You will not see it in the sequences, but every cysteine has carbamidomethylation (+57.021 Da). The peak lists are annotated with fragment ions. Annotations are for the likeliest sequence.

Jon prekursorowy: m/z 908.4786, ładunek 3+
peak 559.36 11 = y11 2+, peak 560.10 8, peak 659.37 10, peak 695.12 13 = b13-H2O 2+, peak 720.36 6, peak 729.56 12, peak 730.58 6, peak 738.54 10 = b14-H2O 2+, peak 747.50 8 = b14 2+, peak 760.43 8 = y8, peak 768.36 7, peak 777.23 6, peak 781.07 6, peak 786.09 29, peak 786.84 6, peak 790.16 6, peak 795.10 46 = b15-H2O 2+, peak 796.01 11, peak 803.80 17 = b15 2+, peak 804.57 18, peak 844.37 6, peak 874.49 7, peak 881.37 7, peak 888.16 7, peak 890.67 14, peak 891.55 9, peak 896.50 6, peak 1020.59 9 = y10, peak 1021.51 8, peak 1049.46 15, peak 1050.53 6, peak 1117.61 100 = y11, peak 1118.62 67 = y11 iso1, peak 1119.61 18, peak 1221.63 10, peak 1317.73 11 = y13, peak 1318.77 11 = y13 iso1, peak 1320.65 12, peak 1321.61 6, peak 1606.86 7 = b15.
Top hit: AKM[Oxidation]ELSSLTQTSISLPFITATADGPK
Probability correct: 90%
Modified residues: oxidation on M3; Monoisotopic mass: 2722.4099 Da; Bonds covered: 5 of 25; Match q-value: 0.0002; Protein's organism: Ceratopteris richardii; Neutral mass: 2722.414 Da

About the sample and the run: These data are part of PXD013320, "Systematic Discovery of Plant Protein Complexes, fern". This one is from Ceratopteris richardii. Sample conditions: run type: fraction series; material: frond extract; extract: native extract, size exclusion chromatography. Proteolytic enzyme: trypsin. Recorded on Orbitrap Fusion. Low-resolution MS/MS; allow 0.5 m/z on fragment masses.